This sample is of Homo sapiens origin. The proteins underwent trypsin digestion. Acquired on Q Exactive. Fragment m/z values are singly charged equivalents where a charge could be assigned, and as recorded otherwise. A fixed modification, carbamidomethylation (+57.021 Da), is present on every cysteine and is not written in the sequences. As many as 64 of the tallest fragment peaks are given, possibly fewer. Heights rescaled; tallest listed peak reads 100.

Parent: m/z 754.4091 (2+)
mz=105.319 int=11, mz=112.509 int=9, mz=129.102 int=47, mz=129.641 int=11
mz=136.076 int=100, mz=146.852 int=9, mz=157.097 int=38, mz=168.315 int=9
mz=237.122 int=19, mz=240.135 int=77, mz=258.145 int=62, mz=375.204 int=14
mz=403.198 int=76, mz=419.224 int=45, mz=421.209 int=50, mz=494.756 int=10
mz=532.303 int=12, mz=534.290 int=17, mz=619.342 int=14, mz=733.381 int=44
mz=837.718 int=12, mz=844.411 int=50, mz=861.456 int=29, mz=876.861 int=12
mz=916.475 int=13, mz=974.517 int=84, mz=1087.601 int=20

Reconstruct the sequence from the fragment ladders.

The precursor ion (m/z 754.4091, charge 2+) has a neutral mass of 1506.804 Da.

Reading the y ions from the C-terminus, with water plus a proton (19.018) as the start:
y? 419.224: +400.206 = a gap that this step does not resolve
y? 532.303: +113.079 = L/I
y? 619.342: +87.039 = S
y? 733.381: +114.039 = N
y? 861.456: +128.075 = Q
How far from the last y ion to MH+? 646.35 = a gap that this step does not resolve

Reading from the N-terminal end, the b series starts at a proton (1.007):
b? 157.097: +156.090 = possibly R, or G + V
b? 258.145: +101.048 = T
b? 421.209: +163.064 = Y
b? 534.290: +113.081 = L/I

Given the precursor mass, the b ion at 534.290 and the y ion at 861.456 break bonds that are 113.07 apart: L/I

So far the sequence reads [156.090]TYLLQNSL[400.206], with masses in place of the unread parts. Any L could be I.

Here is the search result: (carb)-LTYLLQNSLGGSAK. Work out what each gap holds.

156.090 Da is (carb)-L, whose residues add up to 156.090.
400.206 Da is GGSAK, whose residues add up to 400.207.
Its calculated mass is 1506.804 Da, and the precursor gives 1506.804.

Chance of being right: 90%
Annotated peaks: y5 419.224; y6 532.303; y7 619.342; y8 733.381; y9 861.456; y10 974.517; y11 1087.601; b1 157.097; b2 258.145; b3 421.209; b4 534.290; y9-NH3 844.411; b2-H2O 240.135; b3-H2O 403.198; a1 129.102; imm(Y) 136.076